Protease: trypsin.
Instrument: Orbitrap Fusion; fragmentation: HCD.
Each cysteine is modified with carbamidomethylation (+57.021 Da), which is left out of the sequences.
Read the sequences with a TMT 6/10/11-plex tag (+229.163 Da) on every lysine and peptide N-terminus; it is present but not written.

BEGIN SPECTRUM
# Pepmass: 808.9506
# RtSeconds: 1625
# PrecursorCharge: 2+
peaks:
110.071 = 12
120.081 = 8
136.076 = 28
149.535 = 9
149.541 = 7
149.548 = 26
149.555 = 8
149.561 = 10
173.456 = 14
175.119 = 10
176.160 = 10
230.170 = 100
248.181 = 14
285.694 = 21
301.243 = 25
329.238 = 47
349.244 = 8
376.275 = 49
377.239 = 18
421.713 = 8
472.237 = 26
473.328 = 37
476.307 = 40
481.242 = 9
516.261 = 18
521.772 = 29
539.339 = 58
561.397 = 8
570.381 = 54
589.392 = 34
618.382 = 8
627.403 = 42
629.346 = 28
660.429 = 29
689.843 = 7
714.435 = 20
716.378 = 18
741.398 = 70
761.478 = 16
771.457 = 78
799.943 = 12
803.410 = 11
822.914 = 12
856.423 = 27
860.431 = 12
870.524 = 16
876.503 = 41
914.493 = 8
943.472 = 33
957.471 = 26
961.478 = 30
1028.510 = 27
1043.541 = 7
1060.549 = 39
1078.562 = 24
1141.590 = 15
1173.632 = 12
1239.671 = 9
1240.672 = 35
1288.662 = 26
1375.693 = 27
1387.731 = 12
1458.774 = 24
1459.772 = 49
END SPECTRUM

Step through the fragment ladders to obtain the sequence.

The precursor m/z of 808.9506 at charge 2+ translates to a neutral mass of 1615.887 Da.

y series, C-terminal end first, starting from the mass of water plus a proton (19.018):
y1 376.275: +357.257 = K(+229.16)
y2 539.339: +163.064 = Y
y4 741.398: +202.059 = a mass that would fit A + M, or D + S
y5 856.423: +115.025 = a gap consistent with D
y6 957.471: +101.048 = T
y7 1028.510: +71.039 = A
y8 1141.590: +113.080 = L/I
y9 1288.662: +147.072 = F
What is left from the last y ion to MH+: 328.23 = V with the terminal +229.16

We read the b series from the N-terminus, starting from a proton (1.007):
b1 329.238: +328.231 = V with the terminal +229.16
b2 476.307: +147.069 = F
b3 589.392: +113.085 = L/I
b4 660.429: +71.037 = A
b5 761.478: +101.049 = T
b6 876.503: +115.025 = a gap consistent with D
b8 1078.562: +202.059 = a mass that would fit A + M, or D + S
Delta (MH+ - H2O - last b): 520.32 = a mass that would fit K(+229.16) + Y

From these steps alone: VFLAT[gap 115.025][gap 202.059]YK. I and L are not distinguished.

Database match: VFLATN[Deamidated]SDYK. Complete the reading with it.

115.025 Da is N[Deamidated], whose residues add up to 115.027.
202.059 Da is SD, whose residues add up to 202.059.
The peptide's calculated mass is 1615.886 Da.

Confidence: 0.99
Ions assigned: 230.170: tag ion, 741.398: y4, 539.339: y2, 376.275: y1, 329.238: b1, 876.503: b6, 476.307: b2, 1060.549: b8-H2O, 589.392: b3, 660.429: b4, 136.076: immonium Y, 856.423: y5, 1028.510: y7, 957.471: y6, 1288.662: y9, 301.243: a1, 1078.562: b8, 761.478: b5, 1141.590: y8, 799.943: p-H2O++, 120.081: immonium F, 561.397: a3